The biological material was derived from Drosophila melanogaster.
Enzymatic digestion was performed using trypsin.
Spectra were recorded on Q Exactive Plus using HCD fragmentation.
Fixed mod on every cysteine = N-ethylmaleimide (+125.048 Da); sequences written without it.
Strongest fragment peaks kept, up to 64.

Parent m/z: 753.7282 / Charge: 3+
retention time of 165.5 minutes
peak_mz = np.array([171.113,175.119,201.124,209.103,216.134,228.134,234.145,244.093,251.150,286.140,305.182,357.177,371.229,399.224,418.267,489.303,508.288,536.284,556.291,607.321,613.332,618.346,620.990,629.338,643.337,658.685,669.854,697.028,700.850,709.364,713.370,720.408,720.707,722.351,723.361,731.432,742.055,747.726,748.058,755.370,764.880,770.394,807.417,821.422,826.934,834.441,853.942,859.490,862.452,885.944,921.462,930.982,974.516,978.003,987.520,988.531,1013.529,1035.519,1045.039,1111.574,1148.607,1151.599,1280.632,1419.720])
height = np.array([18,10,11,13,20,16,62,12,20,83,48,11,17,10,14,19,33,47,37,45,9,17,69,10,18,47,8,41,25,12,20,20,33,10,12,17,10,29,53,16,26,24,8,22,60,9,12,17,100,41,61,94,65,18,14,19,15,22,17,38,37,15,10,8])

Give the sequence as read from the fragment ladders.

The precursor ion (m/z 753.7282, charge 3+) has a neutral mass of 2258.163 Da.

y series, read from the C-terminus, beginning at water plus a proton (19.018):
y2 234.145: +215.127 = a gap consistent with K + S
y3 305.182: +71.037 = A
y4 418.267: +113.085 = L/I
y5 489.303: +71.036 = A
y6 618.346: +129.043 = E
y7 731.432: +113.086 = L/I
y8 859.490: +128.058 = Q
y9 974.516: +115.026 = D
y10 1111.574: +137.058 = H
Spacing between the final y ion and MH+: 1147.60 = an unassigned stretch

b ladder, read from the N-terminal end, beginning with a proton (1.007):
b2 171.113: +170.106 = a gap consistent with A + V, or G + L/I
b3 286.140: +115.027 = D
b4 399.224: +113.084 = L/I
b5 536.284: +137.060 = H
b6 607.321: +71.037 = A
b7 720.408: +113.087 = L/I
b8 834.441: +114.033 = N
b10 1035.519: +201.078 = a gap consistent with N + S
b11 1148.607: +113.088 = L/I

From these steps alone: [170.106]DLHALN[201.078]LHDQLEALA[215.127]. Mass does not tell L from I, so L stands for either.

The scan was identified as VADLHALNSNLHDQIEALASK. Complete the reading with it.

- VA: calculated 170.106, observed 170.106
- SN: calculated 201.075, observed 201.078
- SK: calculated 215.127, observed 215.127
Its calculated mass is 2258.166 Da, and the precursor gives 2258.163.

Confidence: 0.99
Peak labels: y2 234.145, y3 305.182, y4 418.267, y5 489.303, y6 618.346, y7 731.432, y8 859.490, y9 974.516, y10 1111.574, y10++ 556.291, y12++ 669.854, y13++ 713.370, y14++ 770.394, y15++ 826.934, y16++ 862.452, y17++ 930.982, y18++ 987.520, y18+++ 658.685, y19++ 1045.039, y19+++ 697.028, y20+++ 720.707, b2 171.113, b3 286.140, b4 399.224, b5 536.284, b6 607.321, b7 720.408, b8 834.441, b10 1035.519, b11 1148.607, b12++ 643.337, b13++ 700.850, b14++ 764.880, b15++ 821.422, b16++ 885.944, b18++ 978.003, b19++ 1013.529, y2-H2O 216.134, y4-NH3++ 201.124, y16-NH3++ 853.942, a4 371.229, a5 508.288, parent-H2O+++ 747.726, parent-NH3+++ 748.058, internal HA 209.103, internal LN 228.134, internal DQ 244.093, internal LH 251.150, internal DQI 357.177